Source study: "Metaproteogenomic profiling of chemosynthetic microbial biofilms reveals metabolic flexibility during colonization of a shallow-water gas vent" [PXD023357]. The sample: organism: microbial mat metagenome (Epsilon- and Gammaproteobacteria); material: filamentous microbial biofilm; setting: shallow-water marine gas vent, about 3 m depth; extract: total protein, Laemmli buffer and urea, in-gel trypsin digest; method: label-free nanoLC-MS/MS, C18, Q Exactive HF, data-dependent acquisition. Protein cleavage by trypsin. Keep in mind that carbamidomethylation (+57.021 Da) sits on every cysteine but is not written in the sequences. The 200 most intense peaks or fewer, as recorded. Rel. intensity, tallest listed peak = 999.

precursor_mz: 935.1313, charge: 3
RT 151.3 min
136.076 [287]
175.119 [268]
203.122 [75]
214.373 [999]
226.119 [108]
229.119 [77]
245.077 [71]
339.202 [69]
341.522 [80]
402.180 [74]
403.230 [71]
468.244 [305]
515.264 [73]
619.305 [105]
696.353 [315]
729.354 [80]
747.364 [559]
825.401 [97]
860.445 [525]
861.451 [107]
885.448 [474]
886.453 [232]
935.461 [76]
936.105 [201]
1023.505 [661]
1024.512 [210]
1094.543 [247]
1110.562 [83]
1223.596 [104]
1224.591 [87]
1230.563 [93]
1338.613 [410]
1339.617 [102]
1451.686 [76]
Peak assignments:
175.119: y1+
403.230: y3+
619.305: y5+
747.364: y6+
860.445: y7+
402.180: b4+
515.264: b5+
729.354: b7+
885.448: b9+
1110.562: b12+
226.119: int PAG
339.202: int PAGL
861.451: y7+ isotope
886.453: b9+ isotope
Sequence: ALGCIVDGVPAGLTIDEDFIQSELN[+0.9840]R - 90%
Modifications: deamidation on N25
Monoisotopic mass: 2802.3746 Da
Precursor error: -0.9 ppm
Matched intensity: 38%
Cleavages seen: 10 of 25
Observed mass: 2802.372 Da